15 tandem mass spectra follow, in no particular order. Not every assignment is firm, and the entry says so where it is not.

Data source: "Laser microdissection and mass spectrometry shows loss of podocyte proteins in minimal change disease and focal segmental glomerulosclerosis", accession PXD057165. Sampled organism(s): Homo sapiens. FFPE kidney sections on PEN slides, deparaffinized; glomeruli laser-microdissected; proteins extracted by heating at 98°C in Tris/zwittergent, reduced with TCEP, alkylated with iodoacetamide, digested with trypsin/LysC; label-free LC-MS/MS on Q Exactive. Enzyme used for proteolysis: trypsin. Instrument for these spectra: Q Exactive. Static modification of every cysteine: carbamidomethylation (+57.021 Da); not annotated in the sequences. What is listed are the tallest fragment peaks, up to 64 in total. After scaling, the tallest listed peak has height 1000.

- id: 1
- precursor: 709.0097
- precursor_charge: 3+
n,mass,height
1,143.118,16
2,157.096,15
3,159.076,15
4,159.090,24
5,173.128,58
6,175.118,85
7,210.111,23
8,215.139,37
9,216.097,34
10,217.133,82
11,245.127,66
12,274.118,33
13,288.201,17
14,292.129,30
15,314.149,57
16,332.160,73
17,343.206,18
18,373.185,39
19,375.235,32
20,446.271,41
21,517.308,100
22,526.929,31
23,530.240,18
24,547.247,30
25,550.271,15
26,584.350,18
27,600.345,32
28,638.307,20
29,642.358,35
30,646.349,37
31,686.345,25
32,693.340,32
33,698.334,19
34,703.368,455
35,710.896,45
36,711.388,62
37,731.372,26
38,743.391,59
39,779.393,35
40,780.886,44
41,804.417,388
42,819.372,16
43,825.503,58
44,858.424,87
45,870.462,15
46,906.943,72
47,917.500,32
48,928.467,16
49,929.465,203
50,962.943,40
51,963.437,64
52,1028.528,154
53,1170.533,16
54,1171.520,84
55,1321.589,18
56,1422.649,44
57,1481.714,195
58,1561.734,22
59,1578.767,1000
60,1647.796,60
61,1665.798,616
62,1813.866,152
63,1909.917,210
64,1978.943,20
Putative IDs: none found

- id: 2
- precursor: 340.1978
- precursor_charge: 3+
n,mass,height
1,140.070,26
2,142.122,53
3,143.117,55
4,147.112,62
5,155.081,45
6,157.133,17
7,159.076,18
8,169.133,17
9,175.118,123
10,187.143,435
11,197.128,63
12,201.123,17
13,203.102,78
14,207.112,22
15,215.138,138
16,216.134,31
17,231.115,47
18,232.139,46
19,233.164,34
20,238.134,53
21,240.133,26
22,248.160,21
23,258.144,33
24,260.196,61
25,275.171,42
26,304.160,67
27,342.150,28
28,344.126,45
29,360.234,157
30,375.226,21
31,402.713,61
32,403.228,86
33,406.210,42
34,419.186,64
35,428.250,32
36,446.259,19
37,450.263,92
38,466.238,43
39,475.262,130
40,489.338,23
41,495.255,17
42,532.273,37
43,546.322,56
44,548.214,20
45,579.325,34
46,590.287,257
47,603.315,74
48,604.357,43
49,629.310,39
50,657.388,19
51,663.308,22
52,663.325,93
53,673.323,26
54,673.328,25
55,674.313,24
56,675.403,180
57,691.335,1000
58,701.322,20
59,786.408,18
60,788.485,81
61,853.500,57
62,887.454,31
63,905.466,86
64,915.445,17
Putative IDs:
  TELADK[Methyl]VTK (confidence 0.40)
  other (confidence 0.60)
Interpreted peaks: y1 at 147.11 | a2 at 203.10 | y2 at 248.16 | y8-H2O^2+ at 450.26 | y4 at 489.34 | y6-H2O at 657.39 | y6 at 675.40 | y7 at 788.49

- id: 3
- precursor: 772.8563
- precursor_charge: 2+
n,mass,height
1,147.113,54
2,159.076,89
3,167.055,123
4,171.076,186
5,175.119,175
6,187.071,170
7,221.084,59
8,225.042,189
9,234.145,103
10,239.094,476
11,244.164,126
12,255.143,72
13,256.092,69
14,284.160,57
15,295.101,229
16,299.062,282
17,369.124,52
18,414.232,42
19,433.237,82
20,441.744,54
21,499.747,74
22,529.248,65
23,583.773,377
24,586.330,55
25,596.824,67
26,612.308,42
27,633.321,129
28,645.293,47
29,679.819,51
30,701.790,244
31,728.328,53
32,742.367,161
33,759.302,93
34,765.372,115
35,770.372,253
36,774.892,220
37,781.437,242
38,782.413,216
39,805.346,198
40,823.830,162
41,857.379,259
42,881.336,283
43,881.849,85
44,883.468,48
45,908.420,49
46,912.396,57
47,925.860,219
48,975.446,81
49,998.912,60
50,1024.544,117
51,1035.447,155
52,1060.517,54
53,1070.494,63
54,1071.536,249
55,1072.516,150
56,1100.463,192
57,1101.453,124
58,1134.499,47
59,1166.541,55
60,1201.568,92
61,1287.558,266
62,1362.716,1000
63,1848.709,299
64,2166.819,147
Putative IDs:
  GESAEGMLHAEAQSK (confidence 0.90)
Elemental formula: C62H101N19O25S
Backbone bonds with an ion: 8 of 14
Termini: one end was not made by the enzyme
Interpreted peaks: y1 at 147.11 | a2 at 159.08 | b2 at 187.07 | y2 at 234.15 | b3-H2O at 256.09 | y4 at 433.24 | y6 at 633.32 | y13^2+ at 679.82 | y7 at 770.37 | y8 at 883.47 | b9 at 912.40 | y10 at 1071.54

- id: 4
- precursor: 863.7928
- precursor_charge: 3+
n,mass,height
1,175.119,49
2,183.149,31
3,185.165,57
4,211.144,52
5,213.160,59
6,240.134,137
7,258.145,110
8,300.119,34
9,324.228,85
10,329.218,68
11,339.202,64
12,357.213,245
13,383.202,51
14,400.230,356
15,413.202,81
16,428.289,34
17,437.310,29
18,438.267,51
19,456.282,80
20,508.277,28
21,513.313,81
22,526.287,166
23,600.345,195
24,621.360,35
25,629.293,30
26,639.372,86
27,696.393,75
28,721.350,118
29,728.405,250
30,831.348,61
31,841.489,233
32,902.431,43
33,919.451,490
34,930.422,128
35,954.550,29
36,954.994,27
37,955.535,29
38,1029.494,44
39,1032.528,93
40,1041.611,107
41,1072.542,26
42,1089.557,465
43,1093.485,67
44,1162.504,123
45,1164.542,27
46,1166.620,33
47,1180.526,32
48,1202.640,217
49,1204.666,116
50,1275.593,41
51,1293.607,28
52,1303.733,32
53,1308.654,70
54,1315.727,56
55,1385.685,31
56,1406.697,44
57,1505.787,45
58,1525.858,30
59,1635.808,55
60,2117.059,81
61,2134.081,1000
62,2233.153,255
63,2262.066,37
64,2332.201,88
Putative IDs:
  ASVVVPE[Methyl]EKMSDVYSILQSIPQR (confidence 0.45)
  ASVVVPEEK[Methyl]MSDVYSILQSIPQR (confidence 0.30)
  ASVVVPEE[Methyl]KMSDVYSILQSIPQR (confidence 0.05)
  other (confidence 0.20)
The peaks do not settle the modification site.
Interpreted peaks (first sequence): y1 at 175.12 | internal IP-CO at 183.15 | internal IP at 211.14 | b3-H2O at 240.13 | b3 at 258.15 | a4 at 329.22 | b4-H2O at 339.20 | b4 at 357.21 | y3-NH3 at 383.20 | y3 at 400.23 | a5 at 428.29 | b5-H2O at 438.27 | b5 at 456.28 | y4 at 513.31 | y5 at 600.35 | internal PE[Methyl]EKM at 629.29 | b7 at 696.39 | y6 at 728.41 | y7 at 841.49 | y9 at 1041.61 | y20^2+ at 1166.62 | y10 at 1204.67 | y11 at 1303.73 | b13 at 1385.69 | y13 at 1505.79 | y18-NH3 at 2117.06 | y18 at 2134.08 | y19 at 2233.15 | y20 at 2332.20

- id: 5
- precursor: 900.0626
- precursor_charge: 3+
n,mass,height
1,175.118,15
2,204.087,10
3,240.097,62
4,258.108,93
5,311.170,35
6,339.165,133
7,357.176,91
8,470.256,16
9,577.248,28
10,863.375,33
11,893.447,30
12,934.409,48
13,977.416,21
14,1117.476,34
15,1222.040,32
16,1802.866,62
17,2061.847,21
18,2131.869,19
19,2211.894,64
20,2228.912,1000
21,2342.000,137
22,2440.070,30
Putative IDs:
  EQVLPAGQIVNCDCSAAGTQGNACR, carrying a sodium ion in place of a proton (+21.982 Da) at an undetermined site (confidence 0.40)
  other (confidence 0.60)
Interpreted peaks: y1 at 175.12 | b2-H2O at 240.10 | b2 at 258.11 | b3-H2O at 339.17 | b3 at 357.18 | b4 at 470.26 | y5 at 577.25 | y8 at 863.38 | y9 at 934.41 | y20 at 2131.87 | y21-NH3 at 2211.89 | y21 at 2228.91 | y22 at 2342.00

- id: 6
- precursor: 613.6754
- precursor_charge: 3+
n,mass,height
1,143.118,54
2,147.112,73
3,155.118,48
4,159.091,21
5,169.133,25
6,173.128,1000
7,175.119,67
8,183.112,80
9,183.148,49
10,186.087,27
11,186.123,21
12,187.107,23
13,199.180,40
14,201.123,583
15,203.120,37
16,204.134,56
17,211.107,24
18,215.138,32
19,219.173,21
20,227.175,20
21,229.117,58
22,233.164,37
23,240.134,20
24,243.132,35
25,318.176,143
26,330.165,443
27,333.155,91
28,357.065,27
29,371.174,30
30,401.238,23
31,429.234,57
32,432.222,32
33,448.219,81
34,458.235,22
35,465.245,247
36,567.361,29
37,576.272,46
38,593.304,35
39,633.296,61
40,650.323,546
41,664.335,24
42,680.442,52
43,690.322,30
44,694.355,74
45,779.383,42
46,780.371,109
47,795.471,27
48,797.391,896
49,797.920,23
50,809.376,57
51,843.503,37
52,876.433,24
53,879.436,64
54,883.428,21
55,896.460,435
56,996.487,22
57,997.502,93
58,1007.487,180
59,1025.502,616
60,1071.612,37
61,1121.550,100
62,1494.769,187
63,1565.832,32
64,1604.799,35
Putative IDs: unknown

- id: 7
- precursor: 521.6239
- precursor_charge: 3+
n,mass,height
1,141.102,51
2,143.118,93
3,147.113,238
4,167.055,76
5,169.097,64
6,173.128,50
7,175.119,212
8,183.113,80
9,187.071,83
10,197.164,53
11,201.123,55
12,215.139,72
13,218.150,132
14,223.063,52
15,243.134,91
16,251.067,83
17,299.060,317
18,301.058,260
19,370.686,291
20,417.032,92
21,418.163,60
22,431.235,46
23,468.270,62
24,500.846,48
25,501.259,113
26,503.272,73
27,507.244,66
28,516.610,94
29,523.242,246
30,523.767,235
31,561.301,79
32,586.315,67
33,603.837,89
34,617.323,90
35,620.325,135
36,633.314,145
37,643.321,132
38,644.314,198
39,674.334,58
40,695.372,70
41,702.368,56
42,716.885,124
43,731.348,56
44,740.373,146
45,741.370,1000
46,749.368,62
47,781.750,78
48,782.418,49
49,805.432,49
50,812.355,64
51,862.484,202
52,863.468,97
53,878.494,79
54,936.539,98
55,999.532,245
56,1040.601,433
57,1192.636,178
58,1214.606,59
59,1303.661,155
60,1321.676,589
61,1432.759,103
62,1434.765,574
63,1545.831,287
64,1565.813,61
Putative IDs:
  KLEAMTNSK[Methyl]QSIAK (confidence 0.30)
  K[Methyl]LEAMTNSKQSIAK (confidence 0.05)
  other (confidence 0.65)
The peaks do not settle the modification site.
Interpreted peaks (first sequence): y1 at 147.11 | y2-NH3 at 201.12 | y2 at 218.15 | y10^2+ at 561.30 | b9-H2O at 999.53 | y11 at 1192.64 | y12-H2O at 1303.66 | y12 at 1321.68 | y13 at 1434.77

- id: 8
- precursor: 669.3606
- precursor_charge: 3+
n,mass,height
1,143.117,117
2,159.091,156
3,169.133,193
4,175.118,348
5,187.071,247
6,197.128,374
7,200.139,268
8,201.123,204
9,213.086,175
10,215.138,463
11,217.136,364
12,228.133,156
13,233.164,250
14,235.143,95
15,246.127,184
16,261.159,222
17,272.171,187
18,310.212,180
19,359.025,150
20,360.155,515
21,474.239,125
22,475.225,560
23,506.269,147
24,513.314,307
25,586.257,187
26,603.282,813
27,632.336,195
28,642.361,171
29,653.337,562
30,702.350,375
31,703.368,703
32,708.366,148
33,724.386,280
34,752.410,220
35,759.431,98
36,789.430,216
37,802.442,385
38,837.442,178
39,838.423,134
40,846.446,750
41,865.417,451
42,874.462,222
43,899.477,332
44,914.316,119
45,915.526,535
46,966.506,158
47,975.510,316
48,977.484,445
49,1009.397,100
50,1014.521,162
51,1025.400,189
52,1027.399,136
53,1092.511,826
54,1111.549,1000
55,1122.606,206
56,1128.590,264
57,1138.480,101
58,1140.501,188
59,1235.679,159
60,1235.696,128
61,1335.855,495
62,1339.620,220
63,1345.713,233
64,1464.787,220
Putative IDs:
  EIGELTQLK[Formyl]ELHIQGNR (confidence 0.40)
  other (confidence 0.60)
Interpreted peaks: y1 at 175.12 | a2 at 215.14 | y4 at 474.24 | y6 at 724.39 | y13^2+ at 789.43 | y8 at 966.51 | y9 at 1122.61 | y10 at 1235.68 | y12 at 1464.79

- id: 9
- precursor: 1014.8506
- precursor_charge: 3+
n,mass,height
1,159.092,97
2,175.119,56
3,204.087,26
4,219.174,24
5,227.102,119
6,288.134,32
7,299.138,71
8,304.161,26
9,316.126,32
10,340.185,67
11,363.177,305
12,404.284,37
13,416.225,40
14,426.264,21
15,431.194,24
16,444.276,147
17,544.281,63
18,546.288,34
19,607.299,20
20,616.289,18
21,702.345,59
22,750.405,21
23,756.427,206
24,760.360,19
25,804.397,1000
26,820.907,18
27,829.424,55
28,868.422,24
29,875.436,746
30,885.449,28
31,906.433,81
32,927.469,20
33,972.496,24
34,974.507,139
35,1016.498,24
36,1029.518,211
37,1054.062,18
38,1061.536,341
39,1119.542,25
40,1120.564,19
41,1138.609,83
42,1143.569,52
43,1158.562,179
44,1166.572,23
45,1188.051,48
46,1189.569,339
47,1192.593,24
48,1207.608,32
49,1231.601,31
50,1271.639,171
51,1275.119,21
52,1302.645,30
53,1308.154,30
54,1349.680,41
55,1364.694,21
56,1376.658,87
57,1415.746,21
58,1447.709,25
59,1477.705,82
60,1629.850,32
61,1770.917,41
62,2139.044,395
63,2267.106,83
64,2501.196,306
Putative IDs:
  KADLNTITESSAALQNLIEGSEPILEER selected as M+1 (confidence 0.65)
  KADLNTITESSAALQN[Deamidated]LIEGSEPILEER (confidence 0.20)
  other (confidence 0.15)
Interpreted peaks (first sequence): y1 at 175.12 | y2 at 304.16 | y4 at 546.29 | b12-H2O^2+ at 607.30 | b7 at 756.43 | b16-NH3^2+ at 820.91 | b16^2+ at 829.42 | y8 at 972.50 | y9 at 1029.52 | b22^2+ at 1143.57 | y10 at 1158.56 | b12 at 1231.60 | y11 at 1271.64 | b13 at 1302.65 | b14 at 1415.75 | b17 at 1770.92

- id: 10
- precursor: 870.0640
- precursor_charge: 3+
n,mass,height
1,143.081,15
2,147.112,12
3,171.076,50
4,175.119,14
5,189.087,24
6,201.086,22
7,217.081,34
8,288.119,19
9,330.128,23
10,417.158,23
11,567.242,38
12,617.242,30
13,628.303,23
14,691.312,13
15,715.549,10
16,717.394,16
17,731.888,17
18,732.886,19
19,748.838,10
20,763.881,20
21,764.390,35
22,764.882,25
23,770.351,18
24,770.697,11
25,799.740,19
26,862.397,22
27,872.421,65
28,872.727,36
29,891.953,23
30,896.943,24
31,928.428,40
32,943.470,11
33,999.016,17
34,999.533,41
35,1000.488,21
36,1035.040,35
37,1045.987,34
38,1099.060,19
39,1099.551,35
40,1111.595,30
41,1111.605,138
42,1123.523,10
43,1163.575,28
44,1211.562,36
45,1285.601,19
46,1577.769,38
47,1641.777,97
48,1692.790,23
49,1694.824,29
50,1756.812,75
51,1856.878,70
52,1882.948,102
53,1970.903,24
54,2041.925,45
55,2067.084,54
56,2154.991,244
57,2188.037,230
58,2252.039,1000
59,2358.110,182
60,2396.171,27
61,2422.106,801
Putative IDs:
  GEP[Oxidation]GPP[Oxidation]ADVDDCPRIP[Oxidation]GLP[Oxidation]GAP[Oxidation]GMR (confidence 0.35)
  GEP[Oxidation]GP[Oxidation]PADVDDCPRIP[Oxidation]GLP[Oxidation]GAP[Oxidation]GMR (confidence 0.15)
  GEP[Oxidation]GPP[Oxidation]ADVDDCPRIP[Oxidation]GLPGAP[Oxidation]GM[Oxidation]R (confidence 0.05)
  GEP[Oxidation]GPP[Oxidation]ADVDDCPRIPGLP[Oxidation]GAP[Oxidation]GM[Oxidation]R (confidence 0.05)
  other (confidence 0.40)
The peaks do not settle the modification site.
Interpreted peaks (first sequence): internal P[Oxidation]G-CO at 143.08 | internal P[Oxidation]G at 171.08 | y1 at 175.12 | internal DVD at 330.13 | b6 at 567.24 | y14^2+ at 763.88 | y10 at 1000.49 | y23^2+ at 1211.56 | y15 at 1641.78 | y16 at 1756.81 | y18 at 1970.90 | y19 at 2041.93 | y20 at 2154.99 | y21 at 2252.04 | y23 at 2422.11

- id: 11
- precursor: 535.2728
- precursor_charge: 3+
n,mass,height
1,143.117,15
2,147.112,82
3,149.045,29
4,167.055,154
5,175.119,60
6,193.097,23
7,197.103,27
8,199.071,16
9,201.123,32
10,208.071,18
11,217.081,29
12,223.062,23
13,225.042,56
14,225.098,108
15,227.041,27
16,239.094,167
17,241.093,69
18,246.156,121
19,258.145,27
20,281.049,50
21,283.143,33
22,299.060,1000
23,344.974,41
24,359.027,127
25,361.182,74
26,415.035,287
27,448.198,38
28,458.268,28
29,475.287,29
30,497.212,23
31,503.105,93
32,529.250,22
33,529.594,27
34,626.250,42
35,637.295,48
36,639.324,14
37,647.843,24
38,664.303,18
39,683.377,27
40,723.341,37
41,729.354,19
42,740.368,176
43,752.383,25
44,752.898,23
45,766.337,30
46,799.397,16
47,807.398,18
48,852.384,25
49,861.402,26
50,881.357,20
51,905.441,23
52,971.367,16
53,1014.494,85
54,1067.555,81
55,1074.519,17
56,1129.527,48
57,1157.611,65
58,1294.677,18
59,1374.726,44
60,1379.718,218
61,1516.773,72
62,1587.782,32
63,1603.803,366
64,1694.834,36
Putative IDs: not identified

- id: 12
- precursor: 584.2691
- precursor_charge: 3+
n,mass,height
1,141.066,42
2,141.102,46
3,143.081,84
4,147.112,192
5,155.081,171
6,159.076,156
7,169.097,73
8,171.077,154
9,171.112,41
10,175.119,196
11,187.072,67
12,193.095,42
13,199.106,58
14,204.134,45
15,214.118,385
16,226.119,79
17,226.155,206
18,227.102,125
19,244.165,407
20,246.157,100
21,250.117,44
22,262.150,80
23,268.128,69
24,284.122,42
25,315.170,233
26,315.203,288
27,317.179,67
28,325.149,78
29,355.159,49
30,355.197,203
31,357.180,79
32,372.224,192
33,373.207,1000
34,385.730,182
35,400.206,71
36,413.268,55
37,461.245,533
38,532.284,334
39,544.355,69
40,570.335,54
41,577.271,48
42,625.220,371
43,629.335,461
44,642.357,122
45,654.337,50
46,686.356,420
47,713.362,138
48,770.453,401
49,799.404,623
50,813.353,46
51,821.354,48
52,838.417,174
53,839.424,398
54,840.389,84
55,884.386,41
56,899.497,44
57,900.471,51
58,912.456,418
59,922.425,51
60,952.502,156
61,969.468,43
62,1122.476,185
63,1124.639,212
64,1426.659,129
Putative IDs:
  GPP[Oxidation]GP[Oxidation]P[Oxidation]GSSGP[Oxidation]P[Oxidation]GPAGATGR (confidence 0.65)
  other (confidence 0.35)
Interpreted peaks: b2 at 155.08 | y1 at 175.12 | internal GPA at 226.12 | b3-H2O at 250.12 | b3 at 268.13 | internal P[Oxidation]GP[Oxidation] at 284.12 | y7^2+ at 315.17 | b4 at 325.15 | y9^2+ at 400.21 | y5 at 461.25 | y6 at 532.28 | y7 at 629.34 | y8 at 686.36 | y9 at 799.40 | y10 at 912.46 | y11 at 969.47 | b13 at 1122.48 | y16 at 1426.66

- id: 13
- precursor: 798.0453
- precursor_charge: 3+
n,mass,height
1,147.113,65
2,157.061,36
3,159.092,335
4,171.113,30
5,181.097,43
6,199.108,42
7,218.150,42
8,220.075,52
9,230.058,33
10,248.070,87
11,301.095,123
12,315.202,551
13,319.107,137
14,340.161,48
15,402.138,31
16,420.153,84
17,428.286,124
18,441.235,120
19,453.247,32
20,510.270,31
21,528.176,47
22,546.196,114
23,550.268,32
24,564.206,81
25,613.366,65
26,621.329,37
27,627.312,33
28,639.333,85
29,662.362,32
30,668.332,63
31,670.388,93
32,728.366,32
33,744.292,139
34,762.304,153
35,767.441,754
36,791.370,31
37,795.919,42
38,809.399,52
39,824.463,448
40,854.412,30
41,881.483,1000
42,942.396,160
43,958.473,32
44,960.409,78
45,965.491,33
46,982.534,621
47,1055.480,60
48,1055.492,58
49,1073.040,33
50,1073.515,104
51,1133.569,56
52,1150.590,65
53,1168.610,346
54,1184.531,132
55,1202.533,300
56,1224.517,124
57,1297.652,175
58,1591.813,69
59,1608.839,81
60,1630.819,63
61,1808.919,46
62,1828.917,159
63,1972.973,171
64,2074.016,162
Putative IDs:
  CSATGSPTPTLEWTGGPGGQLPAK + a sodium ion in place of a proton (+21.982 Da) (site open) (confidence 0.90)
Interpreted peaks: y1 at 147.11 | immonium W at 159.09 | internal PT-CO at 171.11 | internal PT-H2O at 181.10 | internal PT at 199.11 | y2 at 218.15 | a2 at 220.08 | b2-H2O at 230.06 | b2 at 248.07 | b3-H2O at 301.10 | y3 at 315.20 | b3 at 319.11 | internal PGGQ at 340.16 | b4 at 420.15 | y4 at 428.29 | internal PGGQL at 453.25 | b6-H2O at 546.20 | b6 at 564.21 | y6 at 613.37 | y7 at 670.39 | b8-H2O at 744.29 | b8 at 762.30 | y8 at 767.44 | y9 at 824.46 | y10 at 881.48 | b10-H2O at 942.40 | y19^2+ at 958.47 | b10 at 960.41 | y11 at 982.53 | b11-H2O at 1055.48 | y22^2+ at 1073.04 | y12-H2O at 1150.59 | y12 at 1168.61 | b12 at 1224.52 | y16 at 1630.82 | y18 at 1828.92 | y20 at 1972.97 | y21 at 2074.02

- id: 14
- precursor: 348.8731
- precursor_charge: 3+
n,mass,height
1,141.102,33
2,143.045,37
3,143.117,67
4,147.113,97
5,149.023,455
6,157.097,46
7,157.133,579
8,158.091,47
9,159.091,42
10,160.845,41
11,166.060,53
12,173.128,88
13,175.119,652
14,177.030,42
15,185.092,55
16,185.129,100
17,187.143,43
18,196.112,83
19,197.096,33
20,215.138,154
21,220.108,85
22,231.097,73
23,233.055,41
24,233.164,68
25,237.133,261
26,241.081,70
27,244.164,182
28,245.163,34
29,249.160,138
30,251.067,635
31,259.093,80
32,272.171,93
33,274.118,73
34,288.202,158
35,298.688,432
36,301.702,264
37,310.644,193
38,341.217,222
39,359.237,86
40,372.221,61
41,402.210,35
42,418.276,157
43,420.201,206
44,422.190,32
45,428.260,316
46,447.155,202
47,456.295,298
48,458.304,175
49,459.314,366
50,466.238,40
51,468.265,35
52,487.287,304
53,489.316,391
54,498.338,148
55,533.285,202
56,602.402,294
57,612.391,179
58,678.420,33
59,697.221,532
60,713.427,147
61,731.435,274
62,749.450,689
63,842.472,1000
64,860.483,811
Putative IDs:
  ALEELATK[Methyl]R (confidence 0.90)
Elemental formula: C45H81N13O15
Backbone bonds with an ion: 7 of 8
Interpreted peaks: a2 at 157.13 | y1-NH3 at 158.09 | y1 at 175.12 | b2 at 185.13 | y4^2+ at 245.16 | y5^2+ at 301.70 | y3 at 418.28 | y8^2+ at 487.29 | y4 at 489.32 | y5 at 602.40 | y6-H2O at 713.43 | y6 at 731.44 | y7-H2O at 842.47 | y7 at 860.48

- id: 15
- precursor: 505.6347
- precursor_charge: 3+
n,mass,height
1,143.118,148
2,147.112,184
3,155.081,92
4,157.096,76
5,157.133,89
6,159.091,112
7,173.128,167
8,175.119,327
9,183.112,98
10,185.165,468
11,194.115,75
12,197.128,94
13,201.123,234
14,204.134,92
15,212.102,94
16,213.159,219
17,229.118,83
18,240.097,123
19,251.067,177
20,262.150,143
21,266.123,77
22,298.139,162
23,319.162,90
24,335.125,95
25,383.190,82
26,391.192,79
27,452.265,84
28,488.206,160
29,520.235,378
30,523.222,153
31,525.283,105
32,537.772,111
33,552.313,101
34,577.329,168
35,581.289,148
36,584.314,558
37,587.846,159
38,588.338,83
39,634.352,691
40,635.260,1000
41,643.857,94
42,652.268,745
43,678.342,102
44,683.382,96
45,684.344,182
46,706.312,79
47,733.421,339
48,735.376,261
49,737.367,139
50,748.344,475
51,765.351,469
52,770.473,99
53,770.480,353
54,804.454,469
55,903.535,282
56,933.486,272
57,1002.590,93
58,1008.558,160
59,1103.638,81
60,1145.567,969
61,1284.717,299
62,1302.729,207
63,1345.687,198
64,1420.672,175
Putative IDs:
  VLQATVVAVGSGSK[Methyl]GK (confidence 0.80)
  other (confidence 0.20)
Interpreted peaks: y1 at 147.11 | a2 at 185.17 | y2 at 204.13 | b2 at 213.16 | y10^2+ at 452.27 | y6 at 577.33 | y13^2+ at 587.85 | y7 at 634.35 | y8 at 733.42 | y9 at 804.45 | y11 at 1002.59 | y12 at 1103.64 | y14-H2O at 1284.72 | y14 at 1302.73